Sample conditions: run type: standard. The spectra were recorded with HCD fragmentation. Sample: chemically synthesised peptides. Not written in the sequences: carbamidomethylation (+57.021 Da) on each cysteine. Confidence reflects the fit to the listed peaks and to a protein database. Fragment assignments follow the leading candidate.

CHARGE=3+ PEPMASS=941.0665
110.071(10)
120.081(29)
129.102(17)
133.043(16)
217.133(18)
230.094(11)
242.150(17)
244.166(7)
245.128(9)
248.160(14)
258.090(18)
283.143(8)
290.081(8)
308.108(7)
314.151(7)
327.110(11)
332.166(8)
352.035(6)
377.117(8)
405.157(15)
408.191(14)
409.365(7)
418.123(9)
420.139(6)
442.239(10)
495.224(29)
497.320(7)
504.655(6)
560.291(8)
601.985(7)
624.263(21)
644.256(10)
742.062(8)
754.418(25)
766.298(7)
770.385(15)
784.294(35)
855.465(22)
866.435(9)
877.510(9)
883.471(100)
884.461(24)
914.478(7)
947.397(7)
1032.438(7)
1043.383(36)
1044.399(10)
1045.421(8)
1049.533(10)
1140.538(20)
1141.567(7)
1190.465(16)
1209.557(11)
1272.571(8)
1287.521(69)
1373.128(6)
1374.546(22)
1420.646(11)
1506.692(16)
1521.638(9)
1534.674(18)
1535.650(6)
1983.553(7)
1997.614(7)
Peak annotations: y2 at 248.160 | y3 at 408.191 | y4 at 495.224 | y5 at 624.263 | y6 at 784.294 | y8 at 1043.383 | y9 at 1190.465 | y10 at 1287.521 | y10^2 at 644.256 | y11 at 1374.546 | y12 at 1521.638 | b2 at 242.150 | b4 at 497.320 | b6 at 754.418 | b7 at 883.471 | b7^2 at 442.239 | b9 at 1140.538 | b12 at 1534.674 | y1-18 at 129.102 | y6-18 at 766.298 | b7-17 at 866.435 | a7 at 855.465 | PF-28 internal at 217.133 | PC-28 internal at 230.094 | PF internal at 245.128 | PC internal at 258.090 | CE internal at 290.081 | CF internal at 308.108 | PFC internal at 405.157 | PCC internal at 418.123 | CVC internal at 420.139 | imm(F) at 120.081 | imm(C(cam)) at 133.043
Ranking:
  IQVRQEEPCCFSPFCVCESCTK | near certain
Formula: C116H181N33O39S5
Explained intensity: 71%